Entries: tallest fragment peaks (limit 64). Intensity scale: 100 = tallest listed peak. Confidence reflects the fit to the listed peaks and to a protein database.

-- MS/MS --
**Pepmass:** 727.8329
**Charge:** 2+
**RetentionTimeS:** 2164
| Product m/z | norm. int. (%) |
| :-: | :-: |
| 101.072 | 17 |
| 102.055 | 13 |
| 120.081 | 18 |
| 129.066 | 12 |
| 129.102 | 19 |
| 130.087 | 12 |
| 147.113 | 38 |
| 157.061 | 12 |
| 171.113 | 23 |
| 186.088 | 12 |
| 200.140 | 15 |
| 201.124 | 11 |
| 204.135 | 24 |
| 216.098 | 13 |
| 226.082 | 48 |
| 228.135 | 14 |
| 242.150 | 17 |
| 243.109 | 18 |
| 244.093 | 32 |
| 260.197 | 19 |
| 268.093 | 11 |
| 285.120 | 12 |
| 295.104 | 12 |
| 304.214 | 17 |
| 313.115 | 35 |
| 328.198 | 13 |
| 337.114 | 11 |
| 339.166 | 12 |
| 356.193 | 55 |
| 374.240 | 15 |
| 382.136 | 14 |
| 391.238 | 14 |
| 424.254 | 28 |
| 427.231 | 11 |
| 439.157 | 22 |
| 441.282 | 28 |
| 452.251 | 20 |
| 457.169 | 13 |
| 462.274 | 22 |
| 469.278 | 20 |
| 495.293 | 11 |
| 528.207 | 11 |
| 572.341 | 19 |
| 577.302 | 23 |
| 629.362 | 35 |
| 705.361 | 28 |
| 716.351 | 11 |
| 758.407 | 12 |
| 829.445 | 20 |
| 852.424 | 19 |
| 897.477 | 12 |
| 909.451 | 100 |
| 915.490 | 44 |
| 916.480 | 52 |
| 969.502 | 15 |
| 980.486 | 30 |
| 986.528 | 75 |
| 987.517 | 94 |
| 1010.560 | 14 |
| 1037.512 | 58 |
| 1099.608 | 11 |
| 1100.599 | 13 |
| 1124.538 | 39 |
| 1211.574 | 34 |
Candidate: ENSSGAGFQDAMLK
Match confidence: 99%
Other candidates: none
Formula: C60H95N17O23S; Calculated monoisotopic mass: 1453.6507 Da; Protein: magnesium chelatase (chlH, P73020); Protein positions: 150-163; Neutral mass: 1453.651 Da; Order not fixed by the main ion series: E1-N2
Peaks accounted for: 101.072 (imm. Q); 102.055 (a1); 120.081 (imm. F); 129.102 (y1-H2O); 130.087 (y1-NH3); 147.113 (y1); 186.088 (internal-GAG); 216.098 (a2); 226.082 (b2-H2O); 244.093 (b2); 260.197 (y2); 313.115 (b3-H2O); 391.238 (y3); 457.169 (b5-H2O); 462.274 (y4); 528.207 (b6-H2O); 577.302 (y5); 705.361 (y6); 852.424 (y7); 909.451 (y8); 980.486 (y9); 1037.512 (y10); 1124.538 (y11); 1211.574 (y12)

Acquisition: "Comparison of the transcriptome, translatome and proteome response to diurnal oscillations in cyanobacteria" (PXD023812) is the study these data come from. This one is from Synechocystis sp. PCC 6803 substr. GT-I. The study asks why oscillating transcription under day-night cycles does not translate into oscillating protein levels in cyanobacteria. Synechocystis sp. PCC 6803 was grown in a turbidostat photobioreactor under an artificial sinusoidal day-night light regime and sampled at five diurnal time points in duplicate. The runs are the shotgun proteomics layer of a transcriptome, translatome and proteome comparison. Sample details: strain: PCC 6803 substrain GT-I; material: cells; medium: BG-11; setting: turbidostat photobioreactor, artificial day-night light regime, 7% CO2. Peptides were produced with trypsin as the protease. The instrument in this experiment was Q Exactive HF; ions were fragmented by HCD.